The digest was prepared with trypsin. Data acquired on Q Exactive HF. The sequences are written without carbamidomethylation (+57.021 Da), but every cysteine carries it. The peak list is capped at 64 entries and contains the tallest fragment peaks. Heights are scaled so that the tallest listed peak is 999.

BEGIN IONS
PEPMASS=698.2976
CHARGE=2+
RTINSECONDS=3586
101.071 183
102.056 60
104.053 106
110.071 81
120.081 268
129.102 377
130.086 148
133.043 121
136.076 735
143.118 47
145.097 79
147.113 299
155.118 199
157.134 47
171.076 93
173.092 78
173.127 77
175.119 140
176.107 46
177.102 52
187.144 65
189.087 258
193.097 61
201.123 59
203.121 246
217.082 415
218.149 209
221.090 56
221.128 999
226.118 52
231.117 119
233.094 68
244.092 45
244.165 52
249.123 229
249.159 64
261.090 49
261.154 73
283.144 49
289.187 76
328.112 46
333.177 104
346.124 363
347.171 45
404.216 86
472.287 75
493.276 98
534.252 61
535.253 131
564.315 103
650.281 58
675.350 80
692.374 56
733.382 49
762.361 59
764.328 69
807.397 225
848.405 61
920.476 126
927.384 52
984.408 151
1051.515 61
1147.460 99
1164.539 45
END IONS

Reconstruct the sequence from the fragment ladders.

The neutral mass is 1394.581 Da for the 2+ precursor at m/z 698.2976.

Beginning at water plus a proton (19.018), read the y ions from the C-terminus:
y1 147.113: +128.095 = K
y2 218.149: +71.036 = A
y3 333.177: +115.028 = D
y4 404.216: +71.039 = A
y5 535.253: +131.037 = M
y6 650.281: +115.028 = D
y7 764.328: +114.047 = N
y8 927.384: +163.056 = Y
y9 984.408: +57.024 = G
From the final y ion to the full peptide (MH+): 411.18 = an unresolved gap

Combined: (411.18 Da)GYNDMADAK. These steps give only the mass of each gap.

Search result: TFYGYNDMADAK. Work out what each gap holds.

The gap of 411.18 is TFY, calculated 411.179.
The whole peptide comes to 1394.581 Da, against 1394.581 measured.

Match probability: 0.99
Ion assignments: {"104.053": "Imm-M", "120.081": "Imm-F", "129.102": "y1-H2O", "130.086": "y1-NH3", "136.076": "Imm-Y", "147.113": "y1", "193.097": "internal-YG-CO", "201.123": "y2-NH3", "218.149": "y2", "221.090": "internal-YG", "221.128": "a2", "249.123": "b2", "333.177": "y3", "404.216": "y4", "535.253": "y5", "650.281": "y6", "764.328": "y7", "927.384": "y8", "984.408": "y9"}